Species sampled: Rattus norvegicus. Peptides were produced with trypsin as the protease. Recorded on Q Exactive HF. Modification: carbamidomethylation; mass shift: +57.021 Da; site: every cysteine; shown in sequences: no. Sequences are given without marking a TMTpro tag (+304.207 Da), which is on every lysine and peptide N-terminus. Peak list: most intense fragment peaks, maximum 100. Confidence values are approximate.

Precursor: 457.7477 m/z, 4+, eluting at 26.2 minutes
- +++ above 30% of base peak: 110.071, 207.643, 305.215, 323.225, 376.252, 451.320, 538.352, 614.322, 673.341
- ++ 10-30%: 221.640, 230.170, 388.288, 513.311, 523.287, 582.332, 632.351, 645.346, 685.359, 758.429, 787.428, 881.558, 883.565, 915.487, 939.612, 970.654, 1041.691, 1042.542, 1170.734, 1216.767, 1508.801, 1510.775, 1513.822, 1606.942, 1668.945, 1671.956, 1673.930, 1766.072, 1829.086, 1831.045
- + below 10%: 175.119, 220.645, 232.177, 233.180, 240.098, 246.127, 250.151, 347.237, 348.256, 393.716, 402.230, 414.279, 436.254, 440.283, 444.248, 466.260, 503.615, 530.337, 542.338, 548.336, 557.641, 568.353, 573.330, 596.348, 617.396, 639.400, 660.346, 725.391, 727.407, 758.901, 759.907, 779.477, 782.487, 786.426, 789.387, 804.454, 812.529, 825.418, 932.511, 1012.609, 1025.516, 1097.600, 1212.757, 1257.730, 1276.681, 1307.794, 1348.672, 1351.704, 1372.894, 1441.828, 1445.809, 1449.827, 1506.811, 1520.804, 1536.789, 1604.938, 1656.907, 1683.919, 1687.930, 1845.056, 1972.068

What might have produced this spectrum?
1. AHCIQQM[Oxidation]TSK	99%

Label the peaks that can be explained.
110.071 = imm H; 305.215 = whole tag; 348.256 = a1; 376.252 = b1; 393.716 = b4++; 451.320 = y1; 513.311 = b2; 538.352 = y2; 639.400 = y3; 645.346 = a3; 673.341 = b3; 758.429 = a4; 786.426 = b4; 1025.516 = b6-NH3; 1042.542 = b6

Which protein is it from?
Septin-5 (Septin5, Q9JJM9), residues 309 to 318; number of other genes with the same peptide: 1.

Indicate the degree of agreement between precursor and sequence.
Calculated m/z 457.7480 implies an error of -0.6 ppm.

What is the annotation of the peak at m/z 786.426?
For m/z 786.426, the assignment is b4: the first 4 residues (AHCI), charge 1+.